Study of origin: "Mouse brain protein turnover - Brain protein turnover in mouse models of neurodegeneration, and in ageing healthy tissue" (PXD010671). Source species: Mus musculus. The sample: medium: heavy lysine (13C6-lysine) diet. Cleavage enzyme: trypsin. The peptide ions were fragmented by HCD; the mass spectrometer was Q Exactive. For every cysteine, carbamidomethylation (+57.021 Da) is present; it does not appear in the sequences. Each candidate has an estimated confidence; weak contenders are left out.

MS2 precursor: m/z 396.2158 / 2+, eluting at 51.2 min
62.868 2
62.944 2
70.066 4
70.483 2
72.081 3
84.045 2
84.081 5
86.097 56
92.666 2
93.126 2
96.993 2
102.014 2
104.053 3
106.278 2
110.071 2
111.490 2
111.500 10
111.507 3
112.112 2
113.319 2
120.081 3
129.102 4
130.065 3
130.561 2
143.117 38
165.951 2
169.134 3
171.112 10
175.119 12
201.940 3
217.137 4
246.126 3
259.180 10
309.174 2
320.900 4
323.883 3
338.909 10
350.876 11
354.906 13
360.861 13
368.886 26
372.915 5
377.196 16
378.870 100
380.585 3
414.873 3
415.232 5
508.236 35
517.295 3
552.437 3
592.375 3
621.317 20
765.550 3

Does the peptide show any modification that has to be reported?
None.

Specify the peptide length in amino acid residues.
7 amino acid residues.

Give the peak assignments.
- 86.097: imm L/I
- 143.117: a2+
- 508.236: y4+
- 621.317: y5+
- 377.196: y3+
- 175.119: y1+
- 171.112: b2+
- 415.232: b4+
- 104.053: imm M

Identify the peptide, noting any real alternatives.
GLLMAMR, probability 90%

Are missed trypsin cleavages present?
No missed cleavages.

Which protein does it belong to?
Metabotropic glutamate receptor 5 (Grm5, Q3UVX5), residues 284 to 290.

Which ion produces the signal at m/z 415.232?
m/z 415.232 is b4+: the first 4 residues (GLLM), charge 1+.